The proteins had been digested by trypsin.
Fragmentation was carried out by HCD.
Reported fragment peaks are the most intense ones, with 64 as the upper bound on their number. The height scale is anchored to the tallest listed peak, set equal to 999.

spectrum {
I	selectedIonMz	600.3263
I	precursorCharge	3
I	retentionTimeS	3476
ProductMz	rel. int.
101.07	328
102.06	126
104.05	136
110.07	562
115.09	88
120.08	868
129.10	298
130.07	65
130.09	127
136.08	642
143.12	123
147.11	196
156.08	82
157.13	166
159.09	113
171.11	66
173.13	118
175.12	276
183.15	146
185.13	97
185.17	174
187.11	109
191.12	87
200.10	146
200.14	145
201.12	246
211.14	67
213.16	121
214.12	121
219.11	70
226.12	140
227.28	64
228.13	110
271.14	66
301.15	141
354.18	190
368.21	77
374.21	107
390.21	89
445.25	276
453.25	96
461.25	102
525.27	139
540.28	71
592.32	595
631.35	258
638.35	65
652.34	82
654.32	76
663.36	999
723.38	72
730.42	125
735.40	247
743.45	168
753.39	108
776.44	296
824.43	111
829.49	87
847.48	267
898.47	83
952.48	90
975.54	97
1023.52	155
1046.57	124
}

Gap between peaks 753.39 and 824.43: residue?
Between the peaks lies a gap of 71.04, matching alanine (A), for which the residue mass is 71.04.

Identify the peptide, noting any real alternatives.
{"GGVSPQQVAQAIAFAQAR": 0.99}

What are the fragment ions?
immonium Q: 101.07
immonium F: 120.08
internal-VA-CO: 143.12
internal-AI-CO: 157.13
internal-VA: 171.11
y1: 175.12
internal-AI: 185.13
internal-VS: 187.11
internal-AF-CO: 191.12
internal-AQ: 200.10
b3: 214.12
internal-AF: 219.11
internal-PQ: 226.12
internal-AQA: 271.14
b4: 301.15
internal-PQQ: 354.18
y3: 374.21
y4: 445.25
internal-PQQV: 453.25
y5: 592.32
internal-PQQVAQ: 652.34
b7: 654.32
y6: 663.36
b8: 753.39
y7: 776.44
b9: 824.43
y8: 847.48
b10: 952.48
y9: 975.54
b11: 1023.52
y10: 1046.57
Apparently also in the isolation window: NINLTAQDVVVGIAASGR (3+), giving b2 228.13, y4 390.21, y5 461.25, y7 631.35, y8 730.42, y9 829.49